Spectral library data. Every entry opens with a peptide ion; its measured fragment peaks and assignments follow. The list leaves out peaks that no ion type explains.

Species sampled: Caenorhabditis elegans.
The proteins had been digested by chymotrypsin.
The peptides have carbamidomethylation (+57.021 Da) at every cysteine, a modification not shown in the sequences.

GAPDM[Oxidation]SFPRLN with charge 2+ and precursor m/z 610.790
<pre>
120.081  152 <immonium F>
185.092  272 <internal PD-CO>
213.087  480 <internal PD>
226.119  99 <b3>
360.123  225 <internal PDM[Oxidation]>
482.273  321 <y4-NH3>
499.300  999 <y4>
646.368  340 <y5>
716.374  195 <y6-NH3>
733.400  617 <y6>
816.437  487 <y7-CH4SO>
880.435  374 <y7>
931.464  592 <y8-CH4SO>
995.463  527 <y8>
1028.516  398 <y9-CH4SO>
1075.491  163 <y9-NH3>
1092.516  543 <y9>
</pre>
Certainty: very strong

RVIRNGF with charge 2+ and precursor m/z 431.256
<pre>
112.087  266 <immonium R-NH3>
120.081  658 <immonium F>
166.087  600 <y1>
223.108  366 <y2>
256.177  335 <b2>
341.267  390 <a3>
352.235  195 <b3-NH3>
369.262  999 <b3>
476.226  215 <y4-NH3>
508.336  797 <b4-NH3>
525.363  734 <b4>
622.380  283 <b5-NH3>
679.400  443 <b6-NH3>
705.406  712 <y6>
</pre>
Certainty: very strong

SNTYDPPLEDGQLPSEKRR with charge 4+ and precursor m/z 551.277
<pre>
175.119  182 <y1>
202.083  227 <b2>
285.120  92 <b3-H2O>
299.172  135 <internal GQL>
301.115  113 <internal DGQ>
563.211  201 <b5-H2O>
581.224  158 <b5>
678.275  136 <b6>
755.417  230 <y6-NH3>
772.443  457 <y6>
775.325  110 <b7>
802.932  131 <y14-NH3^2+>
885.527  157 <y7>
1070.610  999 <y9>
1185.638  625 <y10>
1296.670  337 <y11-H2O>
1314.681  764 <y11>
1427.764  372 <y12>
1524.819  561 <y13>
1621.872  516 <y14>
</pre>
Certainty: very strong

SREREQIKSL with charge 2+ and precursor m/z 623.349
<pre>
219.134  140 <y2>
227.114  208 <b2-NH3>
242.187  105 <internal IK>
244.141  100 <b2>
347.229  237 <y3>
373.184  102 <b3>
529.285  110 <b4>
548.797  88 <b9-H2O^2+>
557.803  115 <b9^2+>
614.345  229 <p-H2O^2+>
641.301  256 <b5-NH3>
658.328  203 <b5>
758.392  142 <a6>
769.360  788 <b6-NH3>
786.388  245 <b6>
871.476  383 <a7>
873.515  85 <y7>
882.444  691 <b7-NH3>
899.472  223 <b7>
1002.556  113 <y8>
1010.539  136 <b8-NH3>
1027.566  999 <b8>
1097.578  295 <b9-NH3>
</pre>
Certainty: very strong